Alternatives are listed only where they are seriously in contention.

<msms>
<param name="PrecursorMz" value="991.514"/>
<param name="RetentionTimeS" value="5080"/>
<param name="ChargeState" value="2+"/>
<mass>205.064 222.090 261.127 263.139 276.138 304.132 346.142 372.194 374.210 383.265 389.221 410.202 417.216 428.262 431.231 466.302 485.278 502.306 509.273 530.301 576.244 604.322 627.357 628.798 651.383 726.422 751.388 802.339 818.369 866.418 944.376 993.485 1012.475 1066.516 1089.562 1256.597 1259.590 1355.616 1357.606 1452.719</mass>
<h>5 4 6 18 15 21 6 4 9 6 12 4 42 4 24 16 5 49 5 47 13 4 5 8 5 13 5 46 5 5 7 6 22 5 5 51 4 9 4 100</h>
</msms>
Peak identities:
- 576.244: y5
- 802.339: y7 +PE
- 1012.475: y9 +PI
- 1256.597: y11 +PF
- 628.798: y11^2
- 1452.719: y13 +PV
- 374.210: b3 +ILM(+15.99)
- 431.231: b4 +G
- 530.301: b5 +V
- 627.357: b6 +P
- 726.422: b7 +V
- 466.302: b5-CH4SO
- 502.306: a5
- 205.064: M(+15.99)G internal
- 261.127: LM(+15.99) internal
- 304.132: M(+15.99)GV internal
- 417.216: LM(+15.99)GV internal
- 651.383: PVPFPI internal
Putative peptide: ILM(+15.99)GVPVPFPIPEPDGC(+57.02)K
Match probability: 90%
Other candidates: none found
Modified residues: oxidation on M3 and carbamidomethylation on C17 | Elemental formula: C91H144N20O25S2 | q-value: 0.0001 | Source protein: NPC intracellular cholesterol transporter 2 (NPC2, P61916) | Species: Homo sapiens | Neutral mass: 1981.013 Da

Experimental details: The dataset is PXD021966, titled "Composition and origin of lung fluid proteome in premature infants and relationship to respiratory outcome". Derived from Homo sapiens. Recorded for this sample: material: tracheal aspirate; clinical group: intubated premature infant with lung injury. The proteins were cleaved with trypsin. Fragmentation by HCD; spectra measured on Q Exactive.